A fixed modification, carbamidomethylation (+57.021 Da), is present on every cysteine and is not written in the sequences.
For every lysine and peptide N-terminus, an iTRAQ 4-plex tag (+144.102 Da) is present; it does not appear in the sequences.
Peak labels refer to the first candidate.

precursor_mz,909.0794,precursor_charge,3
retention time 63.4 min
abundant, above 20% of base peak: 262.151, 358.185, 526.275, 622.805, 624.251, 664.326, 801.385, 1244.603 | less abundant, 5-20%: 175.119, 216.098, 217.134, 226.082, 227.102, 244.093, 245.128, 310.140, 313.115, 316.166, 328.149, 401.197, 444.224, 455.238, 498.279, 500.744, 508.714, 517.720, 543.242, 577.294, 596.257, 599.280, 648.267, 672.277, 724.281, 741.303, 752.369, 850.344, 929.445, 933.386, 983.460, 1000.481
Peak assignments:
y1	175.12
TN internal	216.10
PF-CO internal	217.13
NE-H2O internal	226.08
PE internal	227.10
NE internal	244.09
PF internal	245.13
y2	262.15
PET-H2O internal	310.14
PFA internal	316.17
PET internal	328.15
b3-H3PO4	358.19
y7^2+	401.20
PFAQ internal	444.22
b4-H3PO4	455.24
y9^2+	500.74
b5-H3PO4	526.28
PETTN internal	543.24
y5	577.29
a5	596.26
y11^2+	622.81
b5	624.25
y6	664.33
b7-H3PO4	752.37
y7	801.39
b7	850.34
y8	929.45
b8-H2O	933.39
y9-NH3	983.46
y9	1000.48
y11	1244.60
Sequence: SGS(+79.97)PAPETTNESVPFAQHSSLDSR
Chance of being right: 0.85
Could also be: S(+79.97)GSPAPETTNESVPFAQHSSLDSR (prob. 0.15)
Positional isomers that this scan does not fully resolve.
Modifications: phosphorylation on S3 | Molecular formula: C108[13C]3H174N32[15N]O45P | Theoretical neutral mass: 2724.2150 Da | Precursor error: +0.5 ppm | Intensity explained: 90% | Backbone bonds with an ion: 10 of 23 | Source protein: Histone-lysine N-methyltransferase SETD1A (SETD1A, O15047) | Measured neutral mass: 2724.216 Da

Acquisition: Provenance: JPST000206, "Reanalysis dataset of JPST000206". Material from Homo sapiens was analysed. Experimental condition: strain: HCT116; material: cells; extract: IMAC phosphopeptide enrichment; itraq mix: metastatic clone (116, 117) and non-metastatic parent clone (114, 115). The proteins underwent trypsin digestion. What were the spectra measured on? LTQ Orbitrap Velos.